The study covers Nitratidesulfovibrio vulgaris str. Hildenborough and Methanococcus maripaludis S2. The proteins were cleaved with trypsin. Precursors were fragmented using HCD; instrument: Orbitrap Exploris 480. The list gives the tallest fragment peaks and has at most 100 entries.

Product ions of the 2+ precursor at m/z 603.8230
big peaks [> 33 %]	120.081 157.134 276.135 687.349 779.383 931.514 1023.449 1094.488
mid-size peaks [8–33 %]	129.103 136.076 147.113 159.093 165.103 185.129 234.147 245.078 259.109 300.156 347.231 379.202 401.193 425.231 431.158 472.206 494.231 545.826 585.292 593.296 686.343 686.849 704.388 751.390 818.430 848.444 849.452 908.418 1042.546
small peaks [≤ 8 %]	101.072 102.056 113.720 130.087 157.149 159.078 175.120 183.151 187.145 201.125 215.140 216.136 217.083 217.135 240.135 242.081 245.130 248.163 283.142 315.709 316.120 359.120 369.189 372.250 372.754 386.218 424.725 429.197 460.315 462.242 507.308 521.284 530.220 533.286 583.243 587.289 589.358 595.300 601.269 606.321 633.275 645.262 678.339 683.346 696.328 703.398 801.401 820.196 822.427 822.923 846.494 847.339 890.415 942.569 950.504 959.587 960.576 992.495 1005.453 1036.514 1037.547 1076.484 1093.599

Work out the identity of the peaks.
120.081 [immonium F], 931.514 [y8], 276.135 [b2], 818.430 [y7], 129.103 [y1-H2O], 472.206 [int. INDE], 347.231 [y3], 147.113 [y1], 1042.546 [y9-NH3], 234.147 [y2], 259.109 [b2-NH3], 704.388 [y6], 521.284 [y9-H2O²⁺], 460.315 [y4], 589.358 [y5], 130.087 [y1-NH3], 359.120 [int. NDE], 801.401 [y7-NH3], 216.136 [y2-H2O], 601.269 [b5-NH3], 101.072 [immonium Q], 102.056 [immonium E]

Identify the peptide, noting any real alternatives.
FQINDEILSK, confident, 99%
Further peaks fit a co-eluting peptide: LADEWVDMTK, charge 2, m/z 604.29; its peaks: 185.129 [b2], 248.163 [y2], 300.156 [b3], 379.202 [y3], 429.197 [b4], 494.231 [y4], 593.296 [y5], 779.383 [y6], 908.418 [y7], 1023.449 [y8], 1094.488 [y9]